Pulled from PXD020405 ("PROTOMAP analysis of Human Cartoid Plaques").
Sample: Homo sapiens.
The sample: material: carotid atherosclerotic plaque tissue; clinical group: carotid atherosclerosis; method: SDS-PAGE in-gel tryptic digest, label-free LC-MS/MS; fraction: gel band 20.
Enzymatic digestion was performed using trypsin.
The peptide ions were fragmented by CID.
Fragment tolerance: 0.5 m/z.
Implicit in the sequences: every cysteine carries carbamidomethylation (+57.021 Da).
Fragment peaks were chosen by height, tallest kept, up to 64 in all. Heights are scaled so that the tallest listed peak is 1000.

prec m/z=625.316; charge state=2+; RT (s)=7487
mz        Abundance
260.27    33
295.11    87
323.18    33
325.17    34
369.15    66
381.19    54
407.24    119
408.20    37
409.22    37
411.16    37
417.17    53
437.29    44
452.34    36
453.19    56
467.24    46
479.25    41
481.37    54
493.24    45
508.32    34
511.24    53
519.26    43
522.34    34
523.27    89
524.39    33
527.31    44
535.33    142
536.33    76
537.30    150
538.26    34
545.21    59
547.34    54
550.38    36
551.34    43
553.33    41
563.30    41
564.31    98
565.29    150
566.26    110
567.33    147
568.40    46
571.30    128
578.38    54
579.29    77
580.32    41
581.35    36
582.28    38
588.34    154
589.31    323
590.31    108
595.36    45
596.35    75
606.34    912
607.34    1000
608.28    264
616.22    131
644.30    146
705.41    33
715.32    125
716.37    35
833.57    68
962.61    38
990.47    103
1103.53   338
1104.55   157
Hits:
1) (+27.99)-QMEQVAQFLK (probable, 90%)
Formula: C55H88N14O17S | Share of listed intensity explained: 47% | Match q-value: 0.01 | From protein: Transgelin (TAGLN, Q01995) | Position in protein: 90-99 | Taxon: Homo sapiens | Observed mass: 1248.617 Da | Order not shown by the fragments: none
Labelled peaks:
  260.27 y2
  407.24 y3
  408.20 y3 isotope
  417.17 b3
  527.31 b4-H2O
  535.33 y4
  545.21 b4
  547.34 y9++
  588.34 y5-H2O
  589.31 y5-NH3
  590.31 y5-NH3 isotope
  606.34 y5
  616.22 prec-H2O++
  644.30 b5
  705.41 y6
  715.32 b6
  716.37 b6 isotope
  833.57 y7
  962.61 y8
  990.47 b8
  1103.53 b9
  1104.55 b9 isotope